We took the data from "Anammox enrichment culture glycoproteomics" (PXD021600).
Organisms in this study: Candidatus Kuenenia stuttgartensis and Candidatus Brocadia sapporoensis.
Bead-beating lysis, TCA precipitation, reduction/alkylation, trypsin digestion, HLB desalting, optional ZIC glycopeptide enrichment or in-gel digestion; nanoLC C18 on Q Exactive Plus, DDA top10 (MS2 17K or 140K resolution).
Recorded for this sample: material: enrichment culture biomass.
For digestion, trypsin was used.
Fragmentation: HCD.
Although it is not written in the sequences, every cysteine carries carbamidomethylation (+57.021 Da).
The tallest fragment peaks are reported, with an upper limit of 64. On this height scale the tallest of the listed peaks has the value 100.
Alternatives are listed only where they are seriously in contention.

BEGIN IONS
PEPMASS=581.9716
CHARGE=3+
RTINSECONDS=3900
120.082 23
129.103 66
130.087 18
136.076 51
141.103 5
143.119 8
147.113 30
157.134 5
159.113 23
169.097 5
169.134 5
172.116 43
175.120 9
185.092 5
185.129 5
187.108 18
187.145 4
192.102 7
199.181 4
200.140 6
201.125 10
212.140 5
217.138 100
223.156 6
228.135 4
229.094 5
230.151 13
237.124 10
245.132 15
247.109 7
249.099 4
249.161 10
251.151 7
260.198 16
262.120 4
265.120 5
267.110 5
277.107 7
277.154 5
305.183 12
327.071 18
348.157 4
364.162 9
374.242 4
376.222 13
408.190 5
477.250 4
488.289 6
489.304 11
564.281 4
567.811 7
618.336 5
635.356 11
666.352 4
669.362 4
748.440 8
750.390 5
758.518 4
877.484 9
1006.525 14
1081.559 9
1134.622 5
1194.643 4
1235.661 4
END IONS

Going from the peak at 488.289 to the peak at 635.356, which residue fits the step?
The spacing comes out at 147.067. That corresponds to phenylalanine (F), residue mass 147.068.

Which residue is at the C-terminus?
It is lysine (K).

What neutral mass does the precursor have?
Applying (m/z − 1.00728) × 3 yields 1742.893 Da.

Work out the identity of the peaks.
147.113	y1
260.198	y2
374.242	y3
488.289	y4
635.356	y5
748.440	y6
877.484	y7
1006.525	y8
1134.622	y9
567.811	y9 2+
1235.661	y10
618.336	y10 2+
750.390	y12 2+
245.132	b2
408.190	b3
129.103	y1-H2O
130.087	y1-NH3
217.138	a2
200.140	internal NI-CO
212.140	internal TK-H2O
228.135	internal NI
229.094	internal NN
230.151	internal TK
237.124	internal YT-CO
247.109	internal YT-H2O
249.161	internal LY-CO
262.120	internal FN
265.120	internal YT
277.154	internal LY
120.082	imm(F)
136.076	imm(Y)

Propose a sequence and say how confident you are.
{"MLYTTKEELFNNIK": "very strong, 99%"}

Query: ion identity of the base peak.
m/z 217.138 is due to a2, that is, the first 2 residues (ML), charge 1+, minus CO.

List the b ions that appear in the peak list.
b2 and b3.

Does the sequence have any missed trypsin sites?
The enzyme failed to cut after K6, giving a count of 1.